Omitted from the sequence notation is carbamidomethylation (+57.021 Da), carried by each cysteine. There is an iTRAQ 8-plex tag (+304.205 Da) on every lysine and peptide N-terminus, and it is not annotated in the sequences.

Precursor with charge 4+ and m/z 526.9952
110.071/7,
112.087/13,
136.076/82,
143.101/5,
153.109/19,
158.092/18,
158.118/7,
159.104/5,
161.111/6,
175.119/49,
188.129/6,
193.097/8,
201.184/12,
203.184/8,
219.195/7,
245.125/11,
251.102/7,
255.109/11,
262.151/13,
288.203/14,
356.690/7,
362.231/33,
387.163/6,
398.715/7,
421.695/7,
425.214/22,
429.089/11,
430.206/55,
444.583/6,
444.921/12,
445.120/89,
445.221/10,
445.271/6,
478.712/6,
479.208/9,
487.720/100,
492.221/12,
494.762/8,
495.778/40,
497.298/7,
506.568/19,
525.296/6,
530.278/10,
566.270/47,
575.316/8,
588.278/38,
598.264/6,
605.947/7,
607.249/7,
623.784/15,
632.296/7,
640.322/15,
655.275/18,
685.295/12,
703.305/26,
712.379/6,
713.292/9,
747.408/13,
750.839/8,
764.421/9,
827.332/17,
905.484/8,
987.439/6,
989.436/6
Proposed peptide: GYDRGYDDRDYYSR
Reliability: high, 99%
Molecular formula: C84[13C]7H129N26[15N]O31; Monoisotopic mass: 2103.9553 Da; Precursor error: -1.7 ppm; Measured neutral mass: 2103.952 Da
Marked peaks: 112.087 imm. R-NH3, 136.076 imm. Y, 158.092 y1-NH3, 175.119 y1, 245.125 y2-NH3, 251.102 internal-YS, 262.151 y2, 362.231 b1, 387.163 internal-DDR, 398.715 b4++, 421.695 y6-NH3++, 425.214 y3, 430.206 y6++, 478.712 y7-H2O++, 479.208 y7-NH3++, 487.720 y7++, 492.221 internal-YDRG, 497.298 a2, 506.568 b10+++, 525.296 b2, 566.270 b7++, 588.278 y4, 598.264 internal-RDYY, 623.784 b8++, 640.322 b3, 655.275 y10++, 685.295 y5-H2O, 703.305 y5, 750.839 b10-NH3++

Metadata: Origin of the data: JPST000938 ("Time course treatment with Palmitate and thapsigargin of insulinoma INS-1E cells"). The sample was obtained from Rattus rattus. The sample: material: INS-1E insulinoma cells; strain: INS-1E. Digestion was done with trypsin. Mass spectrometer: LTQ Orbitrap Velos. Fragmentation method: HCD.